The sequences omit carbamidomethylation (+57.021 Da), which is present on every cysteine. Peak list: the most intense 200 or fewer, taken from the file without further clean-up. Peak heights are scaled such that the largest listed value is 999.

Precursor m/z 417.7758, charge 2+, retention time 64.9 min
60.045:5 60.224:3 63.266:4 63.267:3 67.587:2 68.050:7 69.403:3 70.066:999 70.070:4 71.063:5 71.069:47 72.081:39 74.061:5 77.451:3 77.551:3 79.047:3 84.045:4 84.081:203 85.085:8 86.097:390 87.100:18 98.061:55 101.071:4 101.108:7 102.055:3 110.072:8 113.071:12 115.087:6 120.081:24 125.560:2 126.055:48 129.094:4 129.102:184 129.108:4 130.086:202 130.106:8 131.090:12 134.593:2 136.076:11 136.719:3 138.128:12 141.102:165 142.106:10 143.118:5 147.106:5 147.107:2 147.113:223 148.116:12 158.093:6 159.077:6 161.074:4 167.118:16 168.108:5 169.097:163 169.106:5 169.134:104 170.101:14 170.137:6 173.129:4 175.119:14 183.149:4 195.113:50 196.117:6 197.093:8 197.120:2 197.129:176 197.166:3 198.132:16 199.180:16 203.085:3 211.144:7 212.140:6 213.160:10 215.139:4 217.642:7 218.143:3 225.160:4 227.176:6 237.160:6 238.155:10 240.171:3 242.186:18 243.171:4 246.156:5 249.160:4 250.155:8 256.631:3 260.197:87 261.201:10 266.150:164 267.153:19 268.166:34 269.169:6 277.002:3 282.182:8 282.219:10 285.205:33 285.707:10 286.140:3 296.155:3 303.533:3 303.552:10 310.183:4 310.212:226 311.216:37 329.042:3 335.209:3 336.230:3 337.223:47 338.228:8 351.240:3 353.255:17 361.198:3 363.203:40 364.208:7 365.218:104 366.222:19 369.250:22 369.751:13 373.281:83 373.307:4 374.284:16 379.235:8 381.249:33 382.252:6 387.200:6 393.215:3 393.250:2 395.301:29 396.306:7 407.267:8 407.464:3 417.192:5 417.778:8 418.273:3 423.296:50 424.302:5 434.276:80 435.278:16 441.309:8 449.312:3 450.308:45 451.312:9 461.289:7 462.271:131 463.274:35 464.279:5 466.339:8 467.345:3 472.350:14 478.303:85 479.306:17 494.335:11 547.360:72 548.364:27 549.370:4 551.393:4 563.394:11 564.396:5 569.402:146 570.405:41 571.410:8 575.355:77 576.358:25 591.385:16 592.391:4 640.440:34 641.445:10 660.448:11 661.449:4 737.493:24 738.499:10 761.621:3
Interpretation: PPAPVLLK, 0.99
Modified residues: none | Chemical formula: C41H71N9O9 | Error: -0.5 ppm | Intensity explained: 88% | Bond coverage: 7 of 7 | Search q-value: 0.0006 | Protein's organism: Staphylococcus aureus | Measured neutral mass: 833.537 Da | Specificity: one end was not made by the enzyme | Residues whose order the peaks leave open: none
Assignments: y1 = 147.113, y2 = 260.197, y3 = 373.281, y4 = 472.350, y5 = 569.402, y5++ = 285.205, y6 = 640.440, y7 = 737.493, y7++ = 369.250, b2 = 195.113, b3 = 266.150, b4 = 363.203, b5 = 462.271, b6 = 575.355, y1-H2O = 129.102, y1-NH3 = 130.086, y2-H2O = 242.186, y2-NH3 = 243.171, a2 = 167.118, a3 = 238.155, a4 = 335.209, a5 = 434.276, a6 = 547.360, p++ = 417.778, internal PA-CO = 141.102, internal PA = 169.097, internal PV-CO = 169.134, internal PV = 197.129, internal LL-CO = 199.180, internal VL = 213.160, internal LL = 227.176, internal APV = 268.166, internal PVL = 310.212, internal PAPV = 365.218, internal APVL = 381.249, internal PVLL = 423.296, internal PAPVL = 478.303, internal PAPVLL = 591.385, imm P = 70.066, imm V = 72.081, imm K-NH3 = 84.081, imm L/I = 86.097, imm K = 101.108, imm P M+1 = 71.069, imm K-NH3 M+1 = 85.085, imm L/I M+1 = 87.100, y1-H2O M+1 = 130.106, y1-NH3 M+1 = 131.090, internal PA-CO M+1 = 142.106, y1 M+1 = 148.116, internal PA M+1 = 170.101, internal PV-CO M+1 = 170.137, b2 M+1 = 196.117, b2 M+2 = 197.120, internal PV M+1 = 198.132, y2 M+1 = 261.201, b3 M+1 = 267.153, internal APV M+1 = 269.169, y5++ M+1 = 285.707, internal PVL M+1 = 311.216, b4 M+1 = 364.208, internal PAPV M+1 = 366.222, y7++ M+1 = 369.751, y3 M+1 = 374.284, internal APVL M+1 = 382.252, internal PVLL M+1 = 424.302, a5 M+1 = 435.278, b5 M+1 = 463.274, b5 M+2 = 464.279, internal PAPVL M+1 = 479.306, a6 M+1 = 548.364, a6 M+2 = 549.370, y5 M+1 = 570.405, y5 M+2 = 571.410, b6 M+1 = 576.358, internal PAPVLL M+1 = 592.391, y6 M+1 = 641.445, y7 M+1 = 738.499

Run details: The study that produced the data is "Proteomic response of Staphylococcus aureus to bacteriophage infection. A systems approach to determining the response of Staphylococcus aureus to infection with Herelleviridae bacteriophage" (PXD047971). The specimen is from Staphylococcus aureus. Sample details: strain: SA191REV (sequence type 239); material: cells; medium: LB. Proteins were digested with trypsin. Acquisition instrument: Q Exactive HF.